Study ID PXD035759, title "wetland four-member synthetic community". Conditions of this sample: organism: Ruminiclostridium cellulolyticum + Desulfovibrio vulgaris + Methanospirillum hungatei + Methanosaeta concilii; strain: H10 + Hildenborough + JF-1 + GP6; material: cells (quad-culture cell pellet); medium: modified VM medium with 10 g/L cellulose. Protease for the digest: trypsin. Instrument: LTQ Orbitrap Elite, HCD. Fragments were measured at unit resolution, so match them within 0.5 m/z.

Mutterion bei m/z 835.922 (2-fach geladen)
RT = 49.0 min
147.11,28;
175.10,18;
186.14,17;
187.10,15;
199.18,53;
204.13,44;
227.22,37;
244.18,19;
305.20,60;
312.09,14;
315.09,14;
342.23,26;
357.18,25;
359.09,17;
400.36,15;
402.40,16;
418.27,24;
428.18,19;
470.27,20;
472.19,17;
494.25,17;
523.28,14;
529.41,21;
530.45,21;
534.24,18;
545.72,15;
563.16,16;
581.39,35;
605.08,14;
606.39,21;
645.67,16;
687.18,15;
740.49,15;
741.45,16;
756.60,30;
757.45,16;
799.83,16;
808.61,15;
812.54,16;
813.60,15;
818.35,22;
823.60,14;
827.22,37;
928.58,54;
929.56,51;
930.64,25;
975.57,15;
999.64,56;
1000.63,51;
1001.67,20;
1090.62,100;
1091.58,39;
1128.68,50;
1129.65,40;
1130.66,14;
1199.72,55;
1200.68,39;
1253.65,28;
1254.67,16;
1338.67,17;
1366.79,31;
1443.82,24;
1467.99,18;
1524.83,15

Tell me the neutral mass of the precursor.
From (m/z − 1.00728) × 2 we get 1669.829 Da.

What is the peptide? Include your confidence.
LREVNEAYDYLTGK (prob. 99%)

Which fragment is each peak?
[(147.11, "y1"), (186.14, "y2-H2O"), (204.13, "y2"), (305.20, "y3"), (400.36, "y4-H2O"), (418.27, "y4"), (470.27, "a4"), (581.39, "y5"), (741.45, "b6"), (812.54, "b7"), (827.22, "prec-H2O(2+)"), (975.57, "b8"), (1090.62, "b9"), (1091.58, "b9 M+1"), (1253.65, "b10"), (1254.67, "b10 M+1"), (1338.67, "a11"), (1366.79, "b11"), (1467.99, "b12"), (1524.83, "b13")]

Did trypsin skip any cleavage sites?
Total missed: 1 (after R2).

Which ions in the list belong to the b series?
b6, b7, b8, b9, b10, b11, b12 and b13.